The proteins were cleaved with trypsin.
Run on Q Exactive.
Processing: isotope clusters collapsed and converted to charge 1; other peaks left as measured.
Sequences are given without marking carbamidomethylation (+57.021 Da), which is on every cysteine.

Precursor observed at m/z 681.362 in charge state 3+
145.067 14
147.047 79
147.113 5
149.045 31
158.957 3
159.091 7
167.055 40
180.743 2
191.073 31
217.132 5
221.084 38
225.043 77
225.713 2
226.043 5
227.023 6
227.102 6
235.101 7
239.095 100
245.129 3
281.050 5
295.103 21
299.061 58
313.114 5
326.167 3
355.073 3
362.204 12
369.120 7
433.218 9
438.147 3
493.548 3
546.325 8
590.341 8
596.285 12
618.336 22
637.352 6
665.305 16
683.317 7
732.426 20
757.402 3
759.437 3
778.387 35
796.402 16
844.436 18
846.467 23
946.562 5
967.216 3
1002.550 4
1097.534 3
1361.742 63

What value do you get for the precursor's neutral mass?
Neutral mass: 2041.064 Da; formula: (m/z − 1.00728) × 3.

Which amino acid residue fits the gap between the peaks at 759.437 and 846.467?
The spacing of 87.030 matches serine (S), whose residue mass is 87.032.

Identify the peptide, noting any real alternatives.
[-17.0265]-QLHAYSLPFGVSNVAISQK
How sure: very strong

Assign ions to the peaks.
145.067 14 ?
147.047 79 ?
147.113 5 y(1)
149.045 31 ?
158.957 3 ?
159.091 7 ?
167.055 40 ?
180.743 2 ?
191.073 31 ?
217.132 5 ?
221.084 38 ?
225.043 77 ?
225.713 2 ?
226.043 5 ?
227.023 6 ?
227.102 6 ?
235.101 7 ?
239.095 100 ?
245.129 3 ?
281.050 5 ?
295.103 21 ?
299.061 58 ?
313.114 5 ?
326.167 3 ?
355.073 3 ?
362.204 12 y(3)
369.120 7 ?
433.218 9 b(4)
438.147 3 ?
493.548 3 ?
546.325 8 y(5)
590.341 8 ?
596.285 12 b(5)
618.336 22 ?
637.352 6 ?
665.305 16 b(6)-18
683.317 7 b(6)
732.426 20 ?
757.402 3 ?
759.437 3 y(7)
778.387 35 b(7)-18
796.402 16 b(7)
844.436 18 ?
846.467 23 y(8)
946.562 5 ?
967.216 3 ?
1002.550 4 y(10)
1097.534 3 b(10)
1361.742 63 ?

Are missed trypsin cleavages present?
None.

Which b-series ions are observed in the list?
b4, b5, b6, b7 and b10.

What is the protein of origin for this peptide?
WD repeat-containing protein 46 (wdr-46, Q19873), residues 366 to 384.